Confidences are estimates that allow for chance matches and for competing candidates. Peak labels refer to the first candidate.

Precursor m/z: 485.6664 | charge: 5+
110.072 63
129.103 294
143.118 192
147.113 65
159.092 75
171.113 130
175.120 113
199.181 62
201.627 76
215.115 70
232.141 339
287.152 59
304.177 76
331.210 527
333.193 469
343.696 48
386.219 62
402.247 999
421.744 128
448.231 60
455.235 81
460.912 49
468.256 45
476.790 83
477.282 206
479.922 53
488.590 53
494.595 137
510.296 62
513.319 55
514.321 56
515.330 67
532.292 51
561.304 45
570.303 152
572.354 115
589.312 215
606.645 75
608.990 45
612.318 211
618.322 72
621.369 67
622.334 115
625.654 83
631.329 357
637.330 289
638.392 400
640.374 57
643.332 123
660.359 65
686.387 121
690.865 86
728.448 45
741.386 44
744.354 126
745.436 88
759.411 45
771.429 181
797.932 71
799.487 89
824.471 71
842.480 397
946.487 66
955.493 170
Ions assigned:
mz,ion
175.120,y1 +R
232.141,y2 +G
331.210,y3 +V
402.247,y4 +A
201.627,y4^2
515.330,y5 +L
572.354,y6 +G
304.177,b2 +FR
643.332,b7
771.429,b8 +K
386.219,b8^2
622.334,b12^2
690.865,b13^2 +H
460.912,b13^3
741.386,b14^2 +T
494.595,b14^3
797.932,b15^2 +L
532.292,b15^3
570.303,b16^3 +N
589.312,b17^3 +G
618.322,b18^3 +S
955.493,b19^2 +G
637.330,b19^3
215.115,y2-NH3
287.152,b2-NH3
946.487,b19-H2O^2
143.118,int. GL-CO
171.113,int. GL
468.256,int. PAGGGK
110.072,imm. H
Call: FRPAGGGKPEFVHTLNGSGLAVGR (0.99)
Modifications: none; Elemental formula: C108H170N34O30; Mass error: +5.5 ppm; Matched intensity: 53%; Source protein: Serine--tRNA ligase (serS, Q72FH6); Location: 367-390; Precursor neutral mass: 2423.296 Da; Order not fixed by the main ion series: F1-R2, P3-G7, P9-V12
Probable co-eluting peptide: KPLAIDWK, 2+, precursor 485.79. Ions: y1 147.113, y2 333.193, y4 561.304, b6 638.392, b7 824.471, y7 842.480

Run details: The study's record names Nitratidesulfovibrio vulgaris str. Hildenborough and Methanococcus maripaludis S2. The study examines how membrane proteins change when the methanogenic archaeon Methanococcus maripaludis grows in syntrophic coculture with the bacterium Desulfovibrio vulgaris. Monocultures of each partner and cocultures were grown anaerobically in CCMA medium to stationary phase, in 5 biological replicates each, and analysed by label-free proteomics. Conditions of this sample: material: whole cells; medium: CCMA medium, anaerobic, 37 °C; time: stationary phase. Digestion: trypsin. The spectra come from Orbitrap Exploris 480, and fragmentation was by HCD.